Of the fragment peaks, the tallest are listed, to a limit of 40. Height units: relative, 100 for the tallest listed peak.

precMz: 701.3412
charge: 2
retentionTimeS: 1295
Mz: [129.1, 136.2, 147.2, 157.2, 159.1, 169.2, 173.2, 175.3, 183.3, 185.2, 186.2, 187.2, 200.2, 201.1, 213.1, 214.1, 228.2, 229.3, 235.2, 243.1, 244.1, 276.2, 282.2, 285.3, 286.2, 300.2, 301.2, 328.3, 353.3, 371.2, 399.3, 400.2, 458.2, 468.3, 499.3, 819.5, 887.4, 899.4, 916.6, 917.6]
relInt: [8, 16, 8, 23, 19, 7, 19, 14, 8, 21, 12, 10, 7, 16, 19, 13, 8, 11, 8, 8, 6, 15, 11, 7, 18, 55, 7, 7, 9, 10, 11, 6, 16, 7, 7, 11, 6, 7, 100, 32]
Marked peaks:
mz,ion
175.3,y1 +R
819.5,y7
916.6,y8 +P
185.2,b2 +SP
300.2,b3 +D
285.3,y2-H2O
286.2,y2-NH3
399.3,y3-NH3
282.2,b3-H2O
468.3,b4-H2O
458.2,a4
157.2,a2 or y1-H2O
159.1,W immonium
917.6,y8 13C
Peptide call: SPDWPSTSQIQR
How sure: 90%
Formula: C60H92N18O21
Precursor mass error: -0.4 ppm
Bond coverage: 5 of 11
From protein: Hexamerin 110 (Hex110, A0A7M6UMR7)
Residues: 587-598

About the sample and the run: Material from Apis mellifera was analysed. Sample details: material: hemocytes; extract: cell-surface tryptic shaving peptides. Protein cleavage by trypsin. Recorded with HCD fragmentation (instrument: Orbitrap Exploris 240). Fragment tolerance: 0.5 m/z.